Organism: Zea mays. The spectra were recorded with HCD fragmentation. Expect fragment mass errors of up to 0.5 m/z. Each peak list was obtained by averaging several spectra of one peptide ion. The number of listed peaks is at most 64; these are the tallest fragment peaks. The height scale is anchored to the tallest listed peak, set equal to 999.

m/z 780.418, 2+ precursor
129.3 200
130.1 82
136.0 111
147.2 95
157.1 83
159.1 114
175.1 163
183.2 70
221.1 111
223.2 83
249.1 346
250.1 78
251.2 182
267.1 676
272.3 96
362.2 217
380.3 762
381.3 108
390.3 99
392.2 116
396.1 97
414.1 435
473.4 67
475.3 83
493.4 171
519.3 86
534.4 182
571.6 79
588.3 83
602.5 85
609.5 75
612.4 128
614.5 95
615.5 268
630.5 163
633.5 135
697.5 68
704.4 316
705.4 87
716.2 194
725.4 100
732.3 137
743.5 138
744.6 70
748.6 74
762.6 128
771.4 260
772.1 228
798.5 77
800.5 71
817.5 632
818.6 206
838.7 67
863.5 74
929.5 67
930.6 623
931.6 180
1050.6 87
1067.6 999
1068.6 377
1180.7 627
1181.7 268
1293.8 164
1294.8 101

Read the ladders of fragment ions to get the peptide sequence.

Neutral mass 1558.821 Da (precursor m/z 780.418, 2+).

y series (read from the C-terminus; start 19.018, water plus a proton):
y1 175.1: +156.1 = R
y3 390.3: +215.2 = a gap that could be K/Q + S, or N + T
y4 519.3: +129.0 = E
y5 633.5: +114.2 = N
y6 704.4: +70.9 = A
y7 817.5: +113.1 = L/I
y8 930.6: +113.1 = L/I
y9 1067.6: +137.0 = H
y10 1180.7: +113.1 = L/I
y11 1293.8: +113.1 = L/I
From the final y ion to the full peptide (MH+): 266.0 = a gap that could be C + Y, or E + H

For the b series, read from the N-terminus and start from a proton (1.007):
b2 267.1: +266.1 = a gap that could be C + Y, or E + H
b3 380.3: +113.2 = L/I
b4 493.4: +113.1 = L/I
b5 630.5: +137.1 = H
b6 743.5: +113.0 = L/I

That gives <266.1>LLHLLANE<215.2>R; these steps do not settle the rest. Leu and Ile weigh the same, so both are written L.

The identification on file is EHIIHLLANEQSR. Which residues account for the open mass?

266.1 Da is EH, whose residues add up to 266.102.
215.2 Da is QS, whose residues add up to 215.091.
Its calculated mass is 1558.822 Da, and the precursor gives 1558.821.

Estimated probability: 0.99
Ion assignments: 157.1 y_1-H2O; 175.1 y_1; 249.1 b_2-H2O; 267.1 b_2; 362.2 b_3-H2O; 380.3 b_3; 381.3 b_3 M+1; 390.3 y_3; 475.3 b_4-H2O; 493.4 b_4; 519.3 y_4; 534.4 y_9 2+; 602.5 a_5; 612.4 b_5-H2O; 630.5 b_5; 633.5 y_5; 704.4 y_6; 705.4 y_6 M+1; 716.2 y_12 2+; 743.5 b_6; 744.6 b_6 M+1; 771.4 p-H2O 2+; 800.5 y_7-NH3; 817.5 y_7; 818.6 y_7 M+1; 838.7 b_7-H2O; 930.6 y_8; 931.6 y_8 M+1; 1050.6 y_9-NH3; 1067.6 y_9; 1068.6 y_9 M+1; 1180.7 y_10; 1181.7 y_10 M+1; 1293.8 y_11; 1294.8 y_11 M+1